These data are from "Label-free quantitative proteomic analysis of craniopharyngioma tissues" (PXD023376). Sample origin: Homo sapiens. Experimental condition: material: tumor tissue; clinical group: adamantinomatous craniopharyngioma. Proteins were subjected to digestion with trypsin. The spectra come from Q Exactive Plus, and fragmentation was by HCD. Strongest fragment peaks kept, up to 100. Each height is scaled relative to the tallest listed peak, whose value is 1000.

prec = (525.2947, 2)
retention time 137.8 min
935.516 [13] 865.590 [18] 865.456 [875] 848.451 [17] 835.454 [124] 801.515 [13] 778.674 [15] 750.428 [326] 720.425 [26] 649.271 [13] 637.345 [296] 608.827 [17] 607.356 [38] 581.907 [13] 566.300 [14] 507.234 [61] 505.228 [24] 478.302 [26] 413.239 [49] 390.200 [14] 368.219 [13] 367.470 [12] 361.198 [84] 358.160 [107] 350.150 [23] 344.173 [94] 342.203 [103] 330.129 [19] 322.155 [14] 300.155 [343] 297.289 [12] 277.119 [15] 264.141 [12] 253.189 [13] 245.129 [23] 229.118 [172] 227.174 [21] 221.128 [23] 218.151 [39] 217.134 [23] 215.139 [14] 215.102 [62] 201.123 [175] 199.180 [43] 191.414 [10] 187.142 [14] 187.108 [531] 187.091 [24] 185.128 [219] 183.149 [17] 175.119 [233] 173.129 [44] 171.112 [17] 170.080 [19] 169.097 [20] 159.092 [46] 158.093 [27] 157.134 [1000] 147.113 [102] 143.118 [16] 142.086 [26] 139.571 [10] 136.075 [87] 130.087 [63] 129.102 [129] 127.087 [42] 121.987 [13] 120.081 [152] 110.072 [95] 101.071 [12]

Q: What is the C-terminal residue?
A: Arginine, symbol R.

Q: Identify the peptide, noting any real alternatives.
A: AIDLLYWR - secure

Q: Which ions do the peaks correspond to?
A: 175.12 = y1 | 361.20 = y2 | 637.35 = y4 | 750.43 = y5 | 865.46 = y6 | 185.13 = b2 | 300.16 = b3 | 413.24 = b4 | 158.09 = y1-NH3 | 344.17 = y2-NH3 | 507.23 = y3-NH3 | 157.13 = a2 | 199.18 = int LL-CO | 201.12 = int ID-CO | 227.17 = int LL | 229.12 = int ID | 322.16 = int YW-CO | 342.20 = int IDL | 350.15 = int YW | 136.08 = immonium Y | 159.09 = immonium W

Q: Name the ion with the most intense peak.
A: Identity of m/z 157.134: a2 - the first 2 residues (AI), charge 1+, minus CO.